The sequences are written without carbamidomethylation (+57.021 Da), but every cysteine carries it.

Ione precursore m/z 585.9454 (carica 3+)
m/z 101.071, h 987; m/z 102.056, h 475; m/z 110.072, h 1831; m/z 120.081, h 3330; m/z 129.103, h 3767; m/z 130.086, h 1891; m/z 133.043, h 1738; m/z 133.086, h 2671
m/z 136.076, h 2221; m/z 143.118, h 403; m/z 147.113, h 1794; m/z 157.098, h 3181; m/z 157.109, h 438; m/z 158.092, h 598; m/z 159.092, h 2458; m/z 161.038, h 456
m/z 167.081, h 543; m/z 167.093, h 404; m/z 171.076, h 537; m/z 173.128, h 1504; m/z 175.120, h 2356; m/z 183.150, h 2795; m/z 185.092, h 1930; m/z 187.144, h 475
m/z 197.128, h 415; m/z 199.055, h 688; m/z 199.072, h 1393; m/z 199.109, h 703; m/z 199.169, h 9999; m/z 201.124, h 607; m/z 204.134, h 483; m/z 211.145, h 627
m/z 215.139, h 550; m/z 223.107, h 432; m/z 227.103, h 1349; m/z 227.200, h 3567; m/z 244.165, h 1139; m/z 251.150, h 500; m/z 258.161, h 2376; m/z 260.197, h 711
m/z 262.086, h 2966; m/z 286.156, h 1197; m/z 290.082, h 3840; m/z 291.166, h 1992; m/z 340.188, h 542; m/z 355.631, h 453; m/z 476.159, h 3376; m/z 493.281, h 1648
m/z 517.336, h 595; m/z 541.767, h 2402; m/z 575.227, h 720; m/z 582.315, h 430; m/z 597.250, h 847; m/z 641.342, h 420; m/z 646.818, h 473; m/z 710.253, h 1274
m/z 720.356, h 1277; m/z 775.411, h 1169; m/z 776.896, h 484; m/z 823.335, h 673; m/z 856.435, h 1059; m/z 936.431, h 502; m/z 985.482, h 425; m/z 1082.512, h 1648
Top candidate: CEWVVPEGCEHILK (confident)
Molecular formula: C77H118N20O23S2 | Monoisotopic mass: 1754.8120 Da | Share of listed intensity explained: 33% | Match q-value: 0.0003 | Order not fixed by the main ion series: C1-E2, G8-H11
Fragment annotation:
102.056 E immonium
110.072 H immonium
129.103 y(1)-18
130.086 y(1)-17
133.043 a(1)
147.113 y(1)
159.092 W immonium
187.144 y(3)^2+
260.197 y(2)
262.086 a(2)
290.082 b(2)
476.159 b(3)
541.767 y(9)^2+
575.227 b(4)
710.253 int. PEGCEH
856.435 y(7)
985.482 y(8)

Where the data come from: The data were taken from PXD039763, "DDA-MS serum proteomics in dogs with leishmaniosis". In terms of species, the sample is from Canis lupus familiaris. Sample details: material: serum; extract: SCX elution 100 mM NH4HCO3. Digestion was done with trypsin. Spectra from Q Exactive.